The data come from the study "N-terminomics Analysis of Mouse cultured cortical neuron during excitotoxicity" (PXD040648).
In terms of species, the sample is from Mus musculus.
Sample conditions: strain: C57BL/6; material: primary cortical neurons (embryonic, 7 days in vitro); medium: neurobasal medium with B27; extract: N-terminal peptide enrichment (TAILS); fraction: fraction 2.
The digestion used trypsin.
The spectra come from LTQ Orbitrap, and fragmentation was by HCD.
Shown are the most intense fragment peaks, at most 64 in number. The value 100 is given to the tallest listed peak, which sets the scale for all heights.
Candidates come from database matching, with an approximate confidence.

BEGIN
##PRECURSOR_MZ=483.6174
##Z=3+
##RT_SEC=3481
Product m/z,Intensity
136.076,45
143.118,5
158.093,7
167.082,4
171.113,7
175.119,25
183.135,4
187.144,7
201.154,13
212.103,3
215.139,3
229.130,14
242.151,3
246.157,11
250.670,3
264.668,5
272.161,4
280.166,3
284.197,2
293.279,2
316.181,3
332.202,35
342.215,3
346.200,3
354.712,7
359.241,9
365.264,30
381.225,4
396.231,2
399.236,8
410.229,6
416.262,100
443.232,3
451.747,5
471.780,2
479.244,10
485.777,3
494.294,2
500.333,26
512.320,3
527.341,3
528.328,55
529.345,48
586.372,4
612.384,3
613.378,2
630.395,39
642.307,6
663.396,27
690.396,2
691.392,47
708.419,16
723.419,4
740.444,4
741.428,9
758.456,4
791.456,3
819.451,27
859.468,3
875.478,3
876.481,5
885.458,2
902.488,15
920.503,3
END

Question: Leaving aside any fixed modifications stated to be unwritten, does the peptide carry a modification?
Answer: Yes, as follows: a deuterated dimethyl label on the N-terminus and a deuterated dimethyl label on K2.

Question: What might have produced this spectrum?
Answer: [+32.0564]-GK[+32.0564]DYYQTLGLAR
Conf.: 90%

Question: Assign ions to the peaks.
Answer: {"416.26": "y4", "528.33": "b4", "529.35": "y5", "691.39": "b5", "136.08": "Imm-Y", "630.40": "y6", "365.26": "b3", "819.45": "b6", "663.40": "a5", "500.33": "a4", "175.12": "y1", "902.49": "b7-H2O", "229.13": "y2-NH3", "246.16": "y2", "359.24": "y3", "741.43": "y7-NH3", "399.24": "y4-NH3", "187.14": "int TL-CO", "171.11": "int LG", "158.09": "y1-NH3", "410.23": "b6++", "143.12": "int LG-CO", "264.67": "b4++", "451.75": "b7-H2O++", "758.46": "y7", "183.14": "b3++", "740.44": "y7-H2O", "272.16": "int TLG", "791.46": "a6", "342.22": "y3-NH3", "242.15": "int GLA", "920.50": "b7", "512.32": "y5-NH3", "346.20": "b5++", "612.38": "y6-H2O", "215.14": "int TL", "284.20": "int LGL"}

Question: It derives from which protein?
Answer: DnaJ homolog subfamily B member 1 (Dnajb1, Q9QYJ3), residues 2 to 13.

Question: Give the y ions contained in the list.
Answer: y1, y2, y3, y4, y5, y6 and y7.

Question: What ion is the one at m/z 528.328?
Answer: The ion observed at m/z 528.328 is b4. It represents the first 4 residues (GKDY), charge 1+.

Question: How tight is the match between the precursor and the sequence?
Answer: Referenced to the computed m/z of 483.6164, the error is +2.0 ppm.